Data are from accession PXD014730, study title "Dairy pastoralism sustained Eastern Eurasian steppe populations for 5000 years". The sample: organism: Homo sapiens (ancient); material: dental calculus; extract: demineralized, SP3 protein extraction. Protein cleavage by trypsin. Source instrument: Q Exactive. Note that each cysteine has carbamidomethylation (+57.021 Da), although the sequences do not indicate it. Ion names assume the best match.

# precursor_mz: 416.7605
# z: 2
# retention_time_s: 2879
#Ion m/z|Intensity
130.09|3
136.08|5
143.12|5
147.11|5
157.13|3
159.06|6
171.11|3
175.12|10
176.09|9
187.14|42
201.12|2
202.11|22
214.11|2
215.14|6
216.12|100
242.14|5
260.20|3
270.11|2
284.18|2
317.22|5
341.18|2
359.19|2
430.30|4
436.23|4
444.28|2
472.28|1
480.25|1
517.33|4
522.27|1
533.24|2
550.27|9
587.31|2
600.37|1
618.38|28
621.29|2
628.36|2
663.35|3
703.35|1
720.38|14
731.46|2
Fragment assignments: y1 (147.11) | y2 (260.20) | y3 (317.22) | y4 (430.30) | y5 (517.33) | y6 (618.38) | y7 (731.46) | b2 (215.14) | y1-NH3 (130.09) | y6-H2O (600.37) | a2 (187.14) | internal TSLG (359.19)
Best hit: TLTSLGLK [0.99]
Modifications: none
Elemental formula: C37H69N9O12
Calculated mass: 831.5066 Da
Neutral mass: 831.506 Da
Residues the ladder does not order: none